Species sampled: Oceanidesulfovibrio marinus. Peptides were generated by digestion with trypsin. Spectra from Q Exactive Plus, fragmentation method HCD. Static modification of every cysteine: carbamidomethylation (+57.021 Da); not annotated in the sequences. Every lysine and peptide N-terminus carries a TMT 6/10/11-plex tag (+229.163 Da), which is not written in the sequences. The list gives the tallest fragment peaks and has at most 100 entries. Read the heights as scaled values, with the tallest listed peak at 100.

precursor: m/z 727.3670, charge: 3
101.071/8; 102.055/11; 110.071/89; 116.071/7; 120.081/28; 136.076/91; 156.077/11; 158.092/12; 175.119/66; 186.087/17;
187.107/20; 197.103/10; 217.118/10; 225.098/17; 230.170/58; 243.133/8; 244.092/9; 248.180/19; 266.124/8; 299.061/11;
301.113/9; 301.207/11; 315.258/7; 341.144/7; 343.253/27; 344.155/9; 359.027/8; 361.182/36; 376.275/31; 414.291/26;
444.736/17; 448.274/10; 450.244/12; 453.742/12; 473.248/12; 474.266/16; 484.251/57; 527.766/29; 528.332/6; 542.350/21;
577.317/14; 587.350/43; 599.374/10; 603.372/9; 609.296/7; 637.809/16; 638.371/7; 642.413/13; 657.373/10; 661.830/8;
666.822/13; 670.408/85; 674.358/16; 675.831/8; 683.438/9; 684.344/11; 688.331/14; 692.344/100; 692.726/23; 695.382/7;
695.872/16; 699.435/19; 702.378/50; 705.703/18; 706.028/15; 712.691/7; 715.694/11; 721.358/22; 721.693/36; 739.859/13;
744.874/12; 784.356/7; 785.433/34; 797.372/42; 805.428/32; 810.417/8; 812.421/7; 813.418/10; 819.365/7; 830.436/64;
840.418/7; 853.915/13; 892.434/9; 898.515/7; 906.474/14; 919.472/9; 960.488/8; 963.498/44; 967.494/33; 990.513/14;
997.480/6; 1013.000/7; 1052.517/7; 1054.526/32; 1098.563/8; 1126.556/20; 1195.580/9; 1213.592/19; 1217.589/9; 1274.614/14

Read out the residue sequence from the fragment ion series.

A precursor at m/z 727.3670 with charge 3+ means a neutral mass of 2179.079 Da.

y series, read from the C-terminus, beginning at water plus a proton (19.018):
y1 175.119: +156.101 = R
y 361.182: +186.063 = possibly W, or A + D, or E + G (order not shown)
y 474.266: +113.084 = L/I
y 587.350: +113.084 = L/I
y 702.378: +115.028 = D
y 830.436: +128.058 = Q
y 967.494: +137.058 = H
y 1054.526: +87.032 = S
y 1217.589: +163.063 = Y
y 1274.614: +57.025 = G
Step from the last y ion to MH+: 905.47 = a stretch of undetermined residues

From the N-terminus, the b series, with one proton (1.007) as its origin:
b1 301.207: +300.200 = A with the terminal +229.16
b2 448.274: +147.067 = F
b3 577.317: +129.043 = E
b4 692.344: +115.027 = D
b5 805.428: +113.084 = L/I
b6 906.474: +101.046 = T
b7 963.498: +57.024 = G
b8 1126.556: +163.058 = Y
b9 1213.592: +87.036 = S

Together the steps give AFEDLTGYSHQDLL<186.063>R, with each open stretch written as its mass. L stands for leucine or isoleucine, which have the same mass.

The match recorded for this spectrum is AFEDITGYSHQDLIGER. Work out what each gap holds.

186.063 Da is GE, whose residues add up to 186.064.
The whole peptide comes to 2179.075 Da, against 2179.079 measured.

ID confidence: firm, 99%
Annotation: b4 (692.344) | immonium Y (136.076) | immonium H (110.071) | y1 (175.119) | y7 (830.436) | cleaved tag (230.170) | y8^2+ (484.251) | y6 (702.378) | b7 (963.498) | y5 (587.350) | b12^2+ (797.372) | precursor-NH3^3+ (721.693) | y3 (361.182) | y8 (967.494) | y9 (1054.526) | b5 (805.428) | y9^2+ (527.766) | immonium F (120.081) | precursor-H2O^3+ (721.358) | b8 (1126.556) | b9 (1213.592) | internal SH (225.098) | y4 (474.266) | y11^2+ (637.809) | y12^2+ (688.331) | y11 (1274.614) | b6 (906.474) | b3 (577.317) | b11^2+ (739.859) | b13^2+ (853.915) | b10-H2O^2+ (666.822) | y13^2+ (744.874) | y1-NH3 (158.092) | b1 (301.207) | immonium E (102.055) | internal SH-CO (197.103) | b2 (448.274) | b9-H2O (1195.580) | y3-NH3 (344.155) | internal QD (244.092) | y10 (1217.589) | b10^2+ (675.831) | a8 (1098.563) | immonium Q (101.071) | internal HQ (266.124) | y7-H2O (812.421) | y10^2+ (609.296)